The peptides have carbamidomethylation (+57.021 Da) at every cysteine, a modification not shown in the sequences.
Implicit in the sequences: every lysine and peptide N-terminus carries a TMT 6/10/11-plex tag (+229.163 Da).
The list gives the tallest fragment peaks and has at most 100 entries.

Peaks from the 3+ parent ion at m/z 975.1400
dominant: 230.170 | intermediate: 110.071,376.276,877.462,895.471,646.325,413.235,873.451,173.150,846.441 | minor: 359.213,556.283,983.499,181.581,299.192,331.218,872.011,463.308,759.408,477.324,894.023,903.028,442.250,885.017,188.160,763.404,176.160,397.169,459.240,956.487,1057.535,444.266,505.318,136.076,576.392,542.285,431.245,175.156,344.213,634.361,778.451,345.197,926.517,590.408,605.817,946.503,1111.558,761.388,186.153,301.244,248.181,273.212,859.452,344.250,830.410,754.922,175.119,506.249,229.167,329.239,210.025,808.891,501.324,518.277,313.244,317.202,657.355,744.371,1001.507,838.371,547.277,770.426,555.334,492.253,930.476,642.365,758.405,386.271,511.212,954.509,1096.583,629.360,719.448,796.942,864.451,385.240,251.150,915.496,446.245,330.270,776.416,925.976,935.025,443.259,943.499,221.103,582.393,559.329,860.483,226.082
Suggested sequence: VDSDINTHVYNEIIHT[Phospho]EEEK
Certainty: 0.98
Could also be: -
Elemental formula: C118[13C]8H198N29[15N]2O46P
Calculated mass: 2922.4054 Da
Precursor error: -2.5 ppm
Share of listed intensity explained: 44%
Cleavages seen: 13 of 19
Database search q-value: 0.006
Cleavage: one end was not made by the enzyme
Order not shown by the fragments: S3-D4, T7-H8, Y10-N11, I13-T16
Matched peaks: 110.071 Imm-H; 136.076 Imm-Y; 230.170 intact tag; 301.244 a1; 329.239 b1; 376.276 y1; 444.266 b2; 492.253 y6-H3PO4++; 505.318 y2; 547.277 b8-H2O++; 556.283 b8++; 605.817 b9++; 634.361 y3; 646.325 b4; 744.371 b11++; 759.408 b5; 763.404 y4; 808.891 b12++; 846.441 y5-H3PO4; 873.451 b6; 956.487 b7-H2O; 983.499 y6-H3PO4; 1096.583 y7-H3PO4; 1111.558 b8

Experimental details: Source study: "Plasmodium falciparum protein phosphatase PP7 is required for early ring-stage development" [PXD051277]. The sample was prepared from Plasmodium falciparum 3D7. Sample details: strain: 3D7 DiCre PP7-HA:loxP; material: schizonts (saponin-lysed parasite pellet); medium: RPMI 1640 with Albumax II in human erythrocytes; extract: SMOAC phosphopeptide enrichment, basic reversed-phase fractionation; tmt channels: vehicle (DMSO) vs rapamycin-induced PP7 disruption, 5 each; fraction: fraction 4. Digestion protease: trypsin. Precursors were fragmented using HCD; instrument: Orbitrap Eclipse.